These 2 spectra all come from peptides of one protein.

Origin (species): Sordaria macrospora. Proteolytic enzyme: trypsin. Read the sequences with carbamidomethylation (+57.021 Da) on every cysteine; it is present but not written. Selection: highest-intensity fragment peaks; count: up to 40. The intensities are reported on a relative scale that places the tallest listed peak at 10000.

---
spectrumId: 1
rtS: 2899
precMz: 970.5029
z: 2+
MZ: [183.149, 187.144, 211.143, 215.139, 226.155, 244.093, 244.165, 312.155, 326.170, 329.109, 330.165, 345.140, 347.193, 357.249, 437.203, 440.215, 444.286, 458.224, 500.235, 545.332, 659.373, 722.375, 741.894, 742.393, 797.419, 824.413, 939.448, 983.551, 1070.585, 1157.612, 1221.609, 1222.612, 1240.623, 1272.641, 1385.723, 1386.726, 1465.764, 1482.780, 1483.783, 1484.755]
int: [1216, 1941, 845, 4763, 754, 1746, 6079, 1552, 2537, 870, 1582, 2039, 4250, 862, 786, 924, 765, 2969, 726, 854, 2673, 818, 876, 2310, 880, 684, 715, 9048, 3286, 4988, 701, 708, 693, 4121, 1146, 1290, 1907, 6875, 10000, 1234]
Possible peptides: {"LTDQPLDSSPQVNTSLPK": "99%"}
Labelled peaks: {"244.165": "y2", "357.249": "y3", "444.286": "y4", "545.332": "y5", "659.373": "y6", "983.551": "y9", "1070.585": "y10", "1157.612": "y11", "1272.641": "y12", "1385.723": "y13", "1482.780": "y14", "741.894": "y14(2+)", "215.139": "b2", "330.165": "b3", "458.224": "b4", "226.155": "y2-H2O", "1465.764": "y14-NH3", "312.155": "b3-H2O", "440.215": "b4-H2O", "939.448": "b9-H2O", "187.144": "a2", "183.149": "int PL-CO", "211.143": "int PL", "244.093": "int DQ", "326.170": "int PLD", "345.140": "int TDQ", "500.235": "int PLDSS", "1386.726": "y13 13C", "1483.783": "y14 13C"}

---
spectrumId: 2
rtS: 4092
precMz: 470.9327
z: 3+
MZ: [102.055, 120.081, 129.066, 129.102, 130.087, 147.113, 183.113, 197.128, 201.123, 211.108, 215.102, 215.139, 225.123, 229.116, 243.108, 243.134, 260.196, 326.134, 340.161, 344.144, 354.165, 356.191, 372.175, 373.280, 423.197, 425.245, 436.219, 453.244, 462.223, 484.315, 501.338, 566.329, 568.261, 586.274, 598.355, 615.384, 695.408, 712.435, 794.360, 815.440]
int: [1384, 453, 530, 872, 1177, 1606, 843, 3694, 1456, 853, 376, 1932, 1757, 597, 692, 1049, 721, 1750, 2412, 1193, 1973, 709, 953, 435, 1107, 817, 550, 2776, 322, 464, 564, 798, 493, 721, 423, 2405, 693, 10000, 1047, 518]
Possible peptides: {"EIEVDLPNQLIK": "99%"}
Labelled peaks: {"147.113": "y1", "260.196": "y2", "373.280": "y3", "501.338": "y4", "615.384": "y5", "712.435": "y6", "243.134": "b2", "372.175": "b3", "586.274": "b5", "129.102": "y1-H2O", "130.087": "y1-NH3", "484.315": "y4-NH3", "598.355": "y5-NH3", "695.408": "y6-NH3", "225.123": "b2-H2O", "354.165": "b3-H2O", "568.261": "b5-H2O", "102.055": "a1", "215.139": "a2", "201.123": "int EV-CO", "211.108": "int EV-H2O", "215.102": "int VD", "229.116": "int EV", "243.108": "int NQ", "326.134": "int EVD-H2O", "340.161": "int PNQ", "344.144": "int EVD", "356.191": "int NQL", "453.244": "int LPNQ", "566.329": "int PNQLI"}

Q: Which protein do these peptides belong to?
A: 3-isopropylmalate dehydratase (SMACR_01760, A0A8S8ZY95).

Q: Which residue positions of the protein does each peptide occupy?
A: LTDQPLDSSPQVNTSLPK (523-540), EIEVDLPNQLIK (685-696).

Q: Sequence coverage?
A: Coverage 4% (30/784 residues).